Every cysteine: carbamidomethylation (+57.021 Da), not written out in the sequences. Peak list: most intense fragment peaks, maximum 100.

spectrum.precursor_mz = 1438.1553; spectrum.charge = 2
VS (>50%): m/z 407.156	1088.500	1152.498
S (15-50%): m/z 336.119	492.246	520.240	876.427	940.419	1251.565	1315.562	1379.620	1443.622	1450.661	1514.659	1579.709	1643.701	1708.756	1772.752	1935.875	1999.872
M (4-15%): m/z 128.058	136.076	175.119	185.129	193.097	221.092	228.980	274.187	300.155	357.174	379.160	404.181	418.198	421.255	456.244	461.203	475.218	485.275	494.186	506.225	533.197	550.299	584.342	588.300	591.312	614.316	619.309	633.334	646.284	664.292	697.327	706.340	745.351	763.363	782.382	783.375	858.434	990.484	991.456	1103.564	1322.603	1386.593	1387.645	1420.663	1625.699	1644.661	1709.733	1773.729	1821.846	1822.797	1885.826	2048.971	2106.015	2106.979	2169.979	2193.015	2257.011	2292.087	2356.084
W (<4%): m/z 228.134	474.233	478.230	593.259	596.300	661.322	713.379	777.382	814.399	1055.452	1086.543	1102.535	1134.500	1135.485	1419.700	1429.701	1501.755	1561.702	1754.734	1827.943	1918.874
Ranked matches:
  GYDAIVSGINLEEAGAYPDNEM(+15.99)EFVR 99%
Monoisotopic mass: 2874.3018 Da | Mass error: -2.0 ppm | Intensity explained: 76% | Bonds covered: 23 of 25 | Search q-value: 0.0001 | Order not shown by the fragments: G1-Y2, N20-E21
Matched peaks: imm(Y) = 136.08, y1+ = 175.12, int AI = 185.13, a2+ = 193.10, b2+ = 221.09, int IN = 228.13, y2+ = 274.19, int DAI = 300.16, b3+ = 336.12, int NLE = 357.17, a4+ = 379.16, b4+ = 407.16, y3+ = 421.26, a5+ = 492.25, b5+ = 520.24, y4+ = 550.30, a6+ = 591.31, b6+ = 619.31, y5-CH4SO+ = 633.33, y5+ = 697.33, b7+ = 706.34, b8-H2O+ = 745.35, b8+ = 763.36, b9-H2O+ = 858.43, y7+ = 940.42, b10+ = 990.48, y8+ = 1055.45, b11-NH3+ = 1086.54, y9-CH4SO+ = 1088.50, b11+ = 1103.56, y9+ = 1152.50, y10-CH4SO+ = 1251.57, y10+ = 1315.56, y11-CH4SO+ = 1322.60, y12-CH4SO+ = 1379.62, y11+ = 1386.59, y12+ = 1443.62, y13-CH4SO+ = 1450.66, y13+ = 1514.66, y14-CH4SO+ = 1579.71, y14-H2O+ = 1625.70, y14+ = 1643.70, y15-CH4SO+ = 1708.76, y15-H2O+ = 1754.73, y15+ = 1772.75, y16+ = 1885.83, b19-NH3+ = 1918.87, y17-CH4SO+ = 1935.88, y17+ = 1999.87, y19+ = 2169.98, y20-CH4SO+ = 2193.02, y20+ = 2257.01, y21-CH4SO+ = 2292.09, y21+ = 2356.08

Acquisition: Sample details: organism: Metallosphaera javensis; material: whole cells; treatment: none (host monoculture). The protease used was trypsin. Instrument and fragmentation method: Orbitrap Exploris 480, HCD.